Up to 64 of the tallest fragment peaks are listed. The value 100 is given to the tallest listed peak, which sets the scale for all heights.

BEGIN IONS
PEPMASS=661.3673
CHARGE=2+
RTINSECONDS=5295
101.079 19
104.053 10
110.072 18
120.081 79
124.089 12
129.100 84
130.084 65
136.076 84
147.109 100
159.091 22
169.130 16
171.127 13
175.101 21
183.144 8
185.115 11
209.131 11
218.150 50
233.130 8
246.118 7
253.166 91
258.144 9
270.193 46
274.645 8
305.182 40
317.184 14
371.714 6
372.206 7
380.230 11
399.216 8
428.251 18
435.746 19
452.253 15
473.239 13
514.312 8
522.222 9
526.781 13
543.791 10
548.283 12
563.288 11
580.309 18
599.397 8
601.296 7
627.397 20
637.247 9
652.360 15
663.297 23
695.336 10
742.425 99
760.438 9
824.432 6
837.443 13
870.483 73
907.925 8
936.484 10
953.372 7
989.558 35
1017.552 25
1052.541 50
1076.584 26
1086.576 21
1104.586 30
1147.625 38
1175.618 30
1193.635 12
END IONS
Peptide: IRPFLDQFSAK
Est. probability: 0.99
Modified residues: none | Molecular formula: C62H96N16O16 | Calculated monoisotopic mass: 1320.7190 Da | Precursor mass error: +0.8 ppm | Intensity explained: 55% | Backbone bonds with an ion: 8 of 10 | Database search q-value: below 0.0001 | Precursor neutral mass: 1320.720 Da | Stretches of unproven order: I1-R2, P3-F4
Peak identities: 742.43: b6, 253.17: b2-NH3, 120.08: immonium F, 870.48: b7, 218.15: y2, 1052.54: y9, 270.19: b2, 305.18: y3, 1147.63: a10, 989.56: a8, 1104.59: b9, 1175.62: b10, 1076.58: a9, 1017.55: b8, 1086.58: b9-H2O, 627.40: b5, 435.75: b7²⁺, 580.31: y5, 652.36: p-H2O²⁺, 452.25: y4, 473.24: internal PFLD, 563.29: y5-NH3, 695.34: y6, 543.79: b9-H2O²⁺, 514.31: b4, 601.30: internal PFLDQ, 371.71: b6²⁺

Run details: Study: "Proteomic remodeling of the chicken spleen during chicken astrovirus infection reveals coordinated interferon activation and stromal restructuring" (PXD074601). The sample derives from Gallus gallus. Sample details: strain: specific-pathogen-free White Leghorn; material: spleen; time: 4 days post-infection. The protease here was trypsin. The peptides were measured on Q Exactive.